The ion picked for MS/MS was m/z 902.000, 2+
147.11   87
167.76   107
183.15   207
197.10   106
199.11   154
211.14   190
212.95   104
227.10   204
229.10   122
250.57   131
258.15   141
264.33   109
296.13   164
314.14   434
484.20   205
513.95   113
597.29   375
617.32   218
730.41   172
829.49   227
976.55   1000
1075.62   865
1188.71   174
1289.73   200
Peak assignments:
- 147.11: y1
- 617.32: y5
- 730.41: y6
- 829.49: y7
- 976.55: y8
- 1075.62: y9
- 1188.71: y10
- 1289.73: y11
- 211.14: b2
- 258.15: y2-18
- 597.29: b6-18
- 183.15: a2
- 199.11: int PE-28
- 227.10: int PE
- 229.10: int NN
- 296.13: int PES-18
- 314.14: int PES
Candidate sequences:
1) LPESSTLVFVINNIEK, secure
Modifications: none
Chemical formula: C82H135N19O26
Calculated monoisotopic mass: 1801.9826 Da
Species: Trichoplusia ni
Measured neutral mass: 1801.985 Da

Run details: The study covers Spodoptera frugiperda and Trichoplusia ni. Sample details: strain: High Five; material: cells; extract: tryptic peptides, high pH reversed-phase prefractionated; method: MaxQuant Andromeda peak list, HCD FTMS. Proteins were proteolysed with trypsin. Processing: isotope clusters collapsed and converted to charge 1; other peaks left as measured.